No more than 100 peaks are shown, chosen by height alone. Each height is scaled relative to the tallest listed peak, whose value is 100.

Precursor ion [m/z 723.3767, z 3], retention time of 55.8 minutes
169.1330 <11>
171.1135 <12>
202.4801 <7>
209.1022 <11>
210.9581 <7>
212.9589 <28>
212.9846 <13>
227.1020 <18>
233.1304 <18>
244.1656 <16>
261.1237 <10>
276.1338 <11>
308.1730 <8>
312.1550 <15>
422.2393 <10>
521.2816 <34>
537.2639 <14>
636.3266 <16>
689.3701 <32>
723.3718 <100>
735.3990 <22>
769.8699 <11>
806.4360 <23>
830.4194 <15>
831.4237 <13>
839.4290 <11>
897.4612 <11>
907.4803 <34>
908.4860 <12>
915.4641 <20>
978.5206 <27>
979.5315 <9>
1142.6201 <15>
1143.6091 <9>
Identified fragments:
723.37 → precursor 3+
907.48 → y9
521.28 → b5
689.37 → b7
978.52 → y10
806.44 → y8
735.40 → y7
915.46 → b9
227.10 → int. PE
636.33 → y6
537.26 → y5
908.49 → y9 13C
171.11 → int. AV
209.10 → b2
276.13 → int. FQ
897.46 → b9-H2O
422.24 → y4
979.53 → y10 13C
308.17 → b3
Proposed peptide: AHVGK[Formyl]PAPEFQATAVVDGAFK
Confidence in the match: 0.90
Modifications: formylation on K5
Molecular formula: C99H150N26O29
Calculated mass: 2167.1062 Da
Mass error: +1.0 ppm
Backbone bonds with an ion: 12 of 20
Protein match: Peroxiredoxin-2 (PRDX2, Q9BGI3)
Species: Bos taurus
Neutral mass: 2167.108 Da
Order taken from the database: A1-H2, G4-K5, P6-A7, P8-E9, F10-Q11, G18-K21

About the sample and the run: Organism: Bos taurus. Recorded for this sample: strain: German Holstein; material: kidney cortex and medulla; medium: total mixed ration, 15% crude protein. Proteins were cut into peptides with trypsin. Mass spectrometer: Q Exactive HF.